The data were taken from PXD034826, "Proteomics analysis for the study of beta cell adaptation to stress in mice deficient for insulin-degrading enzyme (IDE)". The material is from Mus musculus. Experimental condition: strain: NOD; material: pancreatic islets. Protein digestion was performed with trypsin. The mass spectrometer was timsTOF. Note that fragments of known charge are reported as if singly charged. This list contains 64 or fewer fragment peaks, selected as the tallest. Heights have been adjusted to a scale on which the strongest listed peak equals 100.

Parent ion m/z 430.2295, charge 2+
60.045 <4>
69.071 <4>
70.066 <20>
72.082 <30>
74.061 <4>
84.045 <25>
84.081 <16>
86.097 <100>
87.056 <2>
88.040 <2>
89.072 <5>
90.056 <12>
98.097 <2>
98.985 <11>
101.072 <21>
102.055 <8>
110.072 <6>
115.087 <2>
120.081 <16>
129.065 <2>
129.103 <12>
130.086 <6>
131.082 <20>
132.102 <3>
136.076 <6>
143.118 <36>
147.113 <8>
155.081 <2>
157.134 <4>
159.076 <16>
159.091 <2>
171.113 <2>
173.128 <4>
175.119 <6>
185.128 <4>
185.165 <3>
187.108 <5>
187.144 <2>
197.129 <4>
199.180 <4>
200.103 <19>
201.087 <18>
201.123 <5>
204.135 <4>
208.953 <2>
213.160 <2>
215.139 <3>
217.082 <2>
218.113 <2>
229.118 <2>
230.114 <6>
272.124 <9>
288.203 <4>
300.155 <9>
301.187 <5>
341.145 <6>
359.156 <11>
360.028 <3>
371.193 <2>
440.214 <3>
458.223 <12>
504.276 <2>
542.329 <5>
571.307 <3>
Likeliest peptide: SAAEVIAQA, firm
Modifications: none | Calculated monoisotopic mass: 858.4447 Da | Mass error: -0.3 ppm | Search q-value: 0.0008 | Source protein: Dihydropyrimidinase-related protein 2 (Dpysl2, O08553) | Position in protein: 259-267 | Species: Mus musculus | Cleavage: one end was not made by the enzyme | Stretches of unproven order: S1-A2
Fragment matches: a1 60.045; Imm-V 72.082; Imm-E-H2O 84.045; Imm-L/I 86.097; y1 90.056; Imm-Q 101.072; Imm-E 102.055; a2 131.082; internal-IA-CO 157.134; b2 159.076; internal-IA 185.128; internal-VI-CO 185.165; y2-H2O 200.103; y2-NH3 201.087; internal-EV-CO 201.123; internal-VI 213.160; y2 218.113; internal-EV 229.118; b3 230.114; y3-NH3 272.124; internal-AEV 300.155; b4-H2O 341.145; b4 359.156; internal-AAEV 371.193; b5-H2O 440.214; b5 458.223; b6 571.307